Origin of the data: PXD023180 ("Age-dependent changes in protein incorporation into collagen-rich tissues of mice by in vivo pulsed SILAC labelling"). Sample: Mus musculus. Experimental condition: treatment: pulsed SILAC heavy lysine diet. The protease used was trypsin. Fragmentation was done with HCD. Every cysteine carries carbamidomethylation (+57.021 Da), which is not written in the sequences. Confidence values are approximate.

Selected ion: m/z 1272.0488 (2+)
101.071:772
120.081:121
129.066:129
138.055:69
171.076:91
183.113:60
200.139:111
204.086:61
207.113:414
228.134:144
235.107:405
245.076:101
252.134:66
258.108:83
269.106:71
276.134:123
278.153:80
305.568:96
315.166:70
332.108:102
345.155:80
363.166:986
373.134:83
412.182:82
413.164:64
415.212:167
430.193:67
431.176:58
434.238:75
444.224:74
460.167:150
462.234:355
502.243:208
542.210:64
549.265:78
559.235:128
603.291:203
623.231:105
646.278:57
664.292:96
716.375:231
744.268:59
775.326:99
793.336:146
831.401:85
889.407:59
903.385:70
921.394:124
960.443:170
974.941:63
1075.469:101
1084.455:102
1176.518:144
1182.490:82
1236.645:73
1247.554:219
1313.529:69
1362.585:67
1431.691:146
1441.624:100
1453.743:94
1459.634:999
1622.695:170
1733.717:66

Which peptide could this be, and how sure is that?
{"SFQVSDEQYPDATDEDLTSHMK": 0.99}

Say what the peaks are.
y13 1459.634 | b3 363.166 | Q immonium 101.071 | a2 207.113 | b2 235.107 | b4 462.234 | y6 716.375 | y11 1247.554 | y4 502.243 | y5 603.291 | y8 960.443 | y14 1622.695 | y3 415.212 | internal-SDEQ 460.167 | b7 793.336 | y10 1176.518 | internal-QV 228.134 | b8 921.394 | internal-FQ 276.134 | F immonium 120.081 | internal-QV-CO 200.139 | b9 1084.455 | internal-SDE 332.108 | y9 1075.469 | internal-DE 245.076 | y13-H2O 1441.624 | b7-H2O 775.326 | b6 664.292 | y7 831.401 | internal-DEQ 373.134 | internal-EQ 258.108 | y2 278.153 | b3-H2O 345.155 | b5 549.265 | a4 434.238 | b4-H2O 444.224 | internal-HM 269.106 | b8-H2O 903.385 | internal-QVS 315.166 | y12 1362.585 | internal-QVSD 430.193 | y15-NH3 1733.717 | internal-VSDE 431.176 | b6-H2O 646.278

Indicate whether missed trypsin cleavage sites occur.
No site was missed.

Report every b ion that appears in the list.
b2, b3, b4, b5, b6, b7, b8 and b9.